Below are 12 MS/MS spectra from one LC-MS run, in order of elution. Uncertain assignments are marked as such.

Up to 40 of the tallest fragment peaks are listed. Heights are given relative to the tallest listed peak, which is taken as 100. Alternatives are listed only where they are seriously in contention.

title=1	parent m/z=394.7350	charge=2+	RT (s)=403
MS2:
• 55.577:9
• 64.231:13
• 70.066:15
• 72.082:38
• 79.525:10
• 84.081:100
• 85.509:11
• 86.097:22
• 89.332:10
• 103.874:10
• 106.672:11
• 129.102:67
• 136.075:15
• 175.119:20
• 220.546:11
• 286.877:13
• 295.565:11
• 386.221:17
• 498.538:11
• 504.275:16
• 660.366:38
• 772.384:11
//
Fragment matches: 175.119: y1; 504.275: y4; 660.366: y6; 386.221: precursor-NH3++; 72.082: V immonium; 84.081: K-NH3 immonium; 86.097: L/I immonium
Suggested sequence: KGVELSR
Posterior probability: 0.75

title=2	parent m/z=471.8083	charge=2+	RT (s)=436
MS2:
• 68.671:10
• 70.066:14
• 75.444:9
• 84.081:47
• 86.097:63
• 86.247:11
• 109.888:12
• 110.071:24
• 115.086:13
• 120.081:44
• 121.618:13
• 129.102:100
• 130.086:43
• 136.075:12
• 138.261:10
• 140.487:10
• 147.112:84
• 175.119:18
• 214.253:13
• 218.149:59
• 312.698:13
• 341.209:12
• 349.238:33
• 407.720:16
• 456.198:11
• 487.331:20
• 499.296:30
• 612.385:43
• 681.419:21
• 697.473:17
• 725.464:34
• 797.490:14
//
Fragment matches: 147.112: y1; 218.149: y2; 499.296: b4; 612.385: b5; 725.464: b6; 129.102: y1-H2O; 130.086: y1-NH3; 797.490: y7-NH3; 697.473: a6; 84.081: K-NH3 immonium; 86.097: L/I immonium
Suggested sequence: KRVDIIAK
Posterior probability: 0.80

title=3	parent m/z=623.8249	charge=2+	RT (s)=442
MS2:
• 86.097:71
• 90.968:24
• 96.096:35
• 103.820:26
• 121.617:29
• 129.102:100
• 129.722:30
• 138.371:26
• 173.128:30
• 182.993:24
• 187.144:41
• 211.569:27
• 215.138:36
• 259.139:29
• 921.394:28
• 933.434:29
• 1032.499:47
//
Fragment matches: 933.434: y7; 1032.499: y8; 215.138: b2; 129.102: y1-H2O; 187.144: a2; 86.097: L/I immonium
Suggested sequence: ITVDDKHYQK
Posterior probability: 0.60

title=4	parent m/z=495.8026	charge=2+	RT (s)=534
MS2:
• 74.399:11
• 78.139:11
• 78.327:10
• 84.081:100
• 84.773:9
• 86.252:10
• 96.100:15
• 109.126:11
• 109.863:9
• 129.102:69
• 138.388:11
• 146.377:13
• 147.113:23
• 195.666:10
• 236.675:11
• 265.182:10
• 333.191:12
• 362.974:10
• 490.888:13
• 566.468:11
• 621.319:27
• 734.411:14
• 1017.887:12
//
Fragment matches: 147.113: y1; 621.319: y5; 734.411: y6; 129.102: y1-H2O; 84.081: K-NH3 immonium
Suggested sequence: KKLPEFTK
Posterior probability: 0.85

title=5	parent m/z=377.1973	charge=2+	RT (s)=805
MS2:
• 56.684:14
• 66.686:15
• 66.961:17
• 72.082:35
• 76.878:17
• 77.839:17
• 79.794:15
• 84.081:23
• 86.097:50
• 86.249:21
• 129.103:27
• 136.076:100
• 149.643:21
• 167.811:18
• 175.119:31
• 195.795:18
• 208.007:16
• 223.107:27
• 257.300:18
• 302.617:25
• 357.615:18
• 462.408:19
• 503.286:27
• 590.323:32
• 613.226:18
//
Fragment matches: none made
Suggested sequence: none found

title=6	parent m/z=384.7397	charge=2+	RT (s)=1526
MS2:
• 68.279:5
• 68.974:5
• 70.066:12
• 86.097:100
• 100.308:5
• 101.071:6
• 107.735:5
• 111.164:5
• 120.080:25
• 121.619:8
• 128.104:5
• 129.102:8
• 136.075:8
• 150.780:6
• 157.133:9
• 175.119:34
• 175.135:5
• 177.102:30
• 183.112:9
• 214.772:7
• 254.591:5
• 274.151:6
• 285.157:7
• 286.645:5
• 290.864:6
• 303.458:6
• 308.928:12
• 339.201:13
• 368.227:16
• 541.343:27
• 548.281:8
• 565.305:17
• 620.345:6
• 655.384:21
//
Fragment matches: 175.119: y1; 541.343: y5; 655.384: y6; 285.157: b3; 368.227: y3-NH3; 70.066: P immonium; 86.097: L/I immonium
Suggested sequence: INGVPLR
Posterior probability: 0.65

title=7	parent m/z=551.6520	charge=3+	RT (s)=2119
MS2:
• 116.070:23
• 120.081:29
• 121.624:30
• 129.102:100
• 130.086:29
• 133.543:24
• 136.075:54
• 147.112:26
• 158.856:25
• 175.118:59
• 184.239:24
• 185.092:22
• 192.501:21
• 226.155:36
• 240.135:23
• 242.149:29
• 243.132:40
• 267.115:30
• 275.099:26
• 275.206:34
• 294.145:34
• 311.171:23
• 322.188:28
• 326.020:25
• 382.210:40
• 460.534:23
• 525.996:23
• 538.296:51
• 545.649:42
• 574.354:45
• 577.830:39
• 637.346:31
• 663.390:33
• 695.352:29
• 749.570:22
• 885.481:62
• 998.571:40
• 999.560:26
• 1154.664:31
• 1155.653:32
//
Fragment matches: none made
Suggested sequence: unassigned

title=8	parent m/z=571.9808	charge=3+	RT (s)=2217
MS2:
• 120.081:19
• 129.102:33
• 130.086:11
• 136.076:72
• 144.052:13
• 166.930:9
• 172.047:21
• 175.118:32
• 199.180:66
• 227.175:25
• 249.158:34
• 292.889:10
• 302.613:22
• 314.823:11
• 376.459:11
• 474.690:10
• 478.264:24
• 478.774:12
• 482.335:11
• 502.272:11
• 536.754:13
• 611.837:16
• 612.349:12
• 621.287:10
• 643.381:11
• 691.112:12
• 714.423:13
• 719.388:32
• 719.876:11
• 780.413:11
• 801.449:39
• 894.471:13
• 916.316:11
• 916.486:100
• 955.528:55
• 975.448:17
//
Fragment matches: none made
Suggested sequence: unknown

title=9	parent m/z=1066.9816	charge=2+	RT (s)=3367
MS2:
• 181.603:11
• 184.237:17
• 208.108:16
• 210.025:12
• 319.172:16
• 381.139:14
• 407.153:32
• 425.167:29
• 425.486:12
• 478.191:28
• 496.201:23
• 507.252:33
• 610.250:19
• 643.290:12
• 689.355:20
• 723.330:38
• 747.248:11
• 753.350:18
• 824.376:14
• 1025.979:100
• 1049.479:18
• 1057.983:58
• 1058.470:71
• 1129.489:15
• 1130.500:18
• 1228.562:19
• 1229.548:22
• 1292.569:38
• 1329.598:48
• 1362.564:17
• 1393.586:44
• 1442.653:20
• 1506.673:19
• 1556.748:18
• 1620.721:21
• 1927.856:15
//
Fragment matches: 319.172: y3; 507.252: y5; 753.350: y7; 1129.489: y10; 1292.569: y11; 1393.586: y12; 1506.673: y13; 1620.721: y14; 689.355: y7-CH4SO; 1329.598: y12-CH4SO; 208.108: b2-H2O; 425.167: b4-NH3; 496.201: b5-NH3; 610.250: b6-NH3; 723.330: b7-NH3; 824.376: b8-NH3; 1362.564: b12-H2O; 1057.983: precursor-H2O++; 1058.470: precursor-NH3++; 1130.500: y10 13C
Suggested sequence: QPDTANLTYNFDM(ox)VSTSGR
Posterior probability: 0.90

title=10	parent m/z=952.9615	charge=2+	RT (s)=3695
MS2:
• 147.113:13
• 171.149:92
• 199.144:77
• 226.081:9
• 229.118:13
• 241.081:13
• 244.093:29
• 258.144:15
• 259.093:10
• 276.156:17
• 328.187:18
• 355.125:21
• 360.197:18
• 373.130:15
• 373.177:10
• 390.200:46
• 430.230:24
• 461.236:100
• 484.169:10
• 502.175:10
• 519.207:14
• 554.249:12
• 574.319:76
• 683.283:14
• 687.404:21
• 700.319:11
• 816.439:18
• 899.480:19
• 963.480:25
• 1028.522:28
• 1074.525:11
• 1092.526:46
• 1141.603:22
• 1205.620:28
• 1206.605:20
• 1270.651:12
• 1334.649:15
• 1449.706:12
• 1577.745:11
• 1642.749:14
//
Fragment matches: 147.113: y1; 276.156: y2; 390.200: y3; 461.236: y4; 574.319: y5; 687.404: y6; 816.439: y7; 963.480: y8; 1092.526: y9; 1334.649: y11; 1577.745: y13; 199.144: b2; 328.187: b3; 700.319: b6; 258.144: y2-H2O; 899.480: y8-CH4SO; 1028.522: y9-CH4SO; 1141.603: y10-CH4SO; 1270.651: y11-CH4SO; 554.249: b5-NH3; 683.283: b6-NH3; 171.149: a2; 226.081: int(EN-H2O); 229.118: int(VE); 241.081: int(EE-H2O); 244.093: int(EN); 259.093: int(EE); 502.175: int(EENE)
Suggested sequence: VVEENELEM(ox)EIIANEK
Posterior probability: 0.99

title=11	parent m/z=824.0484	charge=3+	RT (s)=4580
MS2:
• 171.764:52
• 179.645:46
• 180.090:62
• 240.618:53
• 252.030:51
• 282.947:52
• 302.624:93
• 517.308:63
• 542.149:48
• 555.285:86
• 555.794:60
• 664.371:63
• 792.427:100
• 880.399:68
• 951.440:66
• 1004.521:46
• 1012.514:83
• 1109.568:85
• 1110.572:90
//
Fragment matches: none made
Suggested sequence: no confident match

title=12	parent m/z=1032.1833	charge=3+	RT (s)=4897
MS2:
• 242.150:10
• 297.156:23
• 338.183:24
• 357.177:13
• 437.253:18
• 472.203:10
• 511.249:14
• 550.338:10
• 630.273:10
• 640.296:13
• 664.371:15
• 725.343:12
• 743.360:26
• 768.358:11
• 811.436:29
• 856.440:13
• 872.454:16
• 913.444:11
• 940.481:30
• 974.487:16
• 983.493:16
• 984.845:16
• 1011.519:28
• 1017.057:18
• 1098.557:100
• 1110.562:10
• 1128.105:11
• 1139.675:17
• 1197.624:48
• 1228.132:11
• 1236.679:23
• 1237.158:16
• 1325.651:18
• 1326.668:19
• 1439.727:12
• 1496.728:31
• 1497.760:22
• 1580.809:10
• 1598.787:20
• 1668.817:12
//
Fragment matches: none made
Suggested sequence: no confident match
Some peaks fit a peptide that may have been co-isolated: ADIQDSLLGGSAPAQATGNQVSAEFNLVYR (3+), giving 338.183: y2; 437.253: y3; 550.338: y4; 630.273: b6; 743.360: b7; 856.440: b8; 1011.519: y8; 1098.557: y9; 1197.624: y10; 1439.727: y12

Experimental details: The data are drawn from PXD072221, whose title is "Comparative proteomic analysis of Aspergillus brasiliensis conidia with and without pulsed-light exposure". The biological source of the sample is Aspergillus brasiliensis CBS 101740. Sample conditions: strain: CBS 101740; material: conidia; treatment: pulsed light; dose: 1.24 J/cm2. The protein sample was treated with trypsin for digestion. Tandem mass spectra were obtained on Q Exactive HF.